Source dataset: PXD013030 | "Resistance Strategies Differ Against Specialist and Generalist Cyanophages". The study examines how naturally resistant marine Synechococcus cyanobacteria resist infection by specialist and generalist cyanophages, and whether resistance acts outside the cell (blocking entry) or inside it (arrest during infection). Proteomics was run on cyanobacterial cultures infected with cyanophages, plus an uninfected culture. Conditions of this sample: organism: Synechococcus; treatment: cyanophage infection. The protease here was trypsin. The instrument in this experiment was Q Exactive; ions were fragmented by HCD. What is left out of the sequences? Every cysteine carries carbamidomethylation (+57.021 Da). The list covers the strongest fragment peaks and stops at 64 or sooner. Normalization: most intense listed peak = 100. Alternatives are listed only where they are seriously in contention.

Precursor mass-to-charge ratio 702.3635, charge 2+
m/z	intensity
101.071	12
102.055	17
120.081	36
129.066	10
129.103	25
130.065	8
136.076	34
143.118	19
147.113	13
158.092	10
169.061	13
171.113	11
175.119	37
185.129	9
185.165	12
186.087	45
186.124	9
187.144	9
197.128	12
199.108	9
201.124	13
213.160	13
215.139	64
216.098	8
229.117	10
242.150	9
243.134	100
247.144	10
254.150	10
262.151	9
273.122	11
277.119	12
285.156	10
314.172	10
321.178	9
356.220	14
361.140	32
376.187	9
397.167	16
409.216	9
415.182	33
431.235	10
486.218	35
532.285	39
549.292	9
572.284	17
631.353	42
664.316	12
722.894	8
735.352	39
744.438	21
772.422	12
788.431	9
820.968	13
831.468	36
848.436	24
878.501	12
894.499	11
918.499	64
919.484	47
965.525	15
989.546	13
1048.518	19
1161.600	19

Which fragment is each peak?
m/z 147.113: y1 +K
m/z 549.292: y5
m/z 664.316: y6 +D
m/z 735.352: y7 +A
m/z 848.436: y8 +L
m/z 1048.518: y10 +Q(deam)A
m/z 1161.600: y11 +I
m/z 243.134: b2 +LE
m/z 356.220: b3 +I
m/z 129.103: y1-H2O
m/z 215.139: a2
m/z 314.172: internal IQ(deam)A
m/z 415.182: internal LADD
m/z 102.055: E immonium

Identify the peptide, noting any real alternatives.
LEIQ(deam)ALADDVTSK (probable, 90%)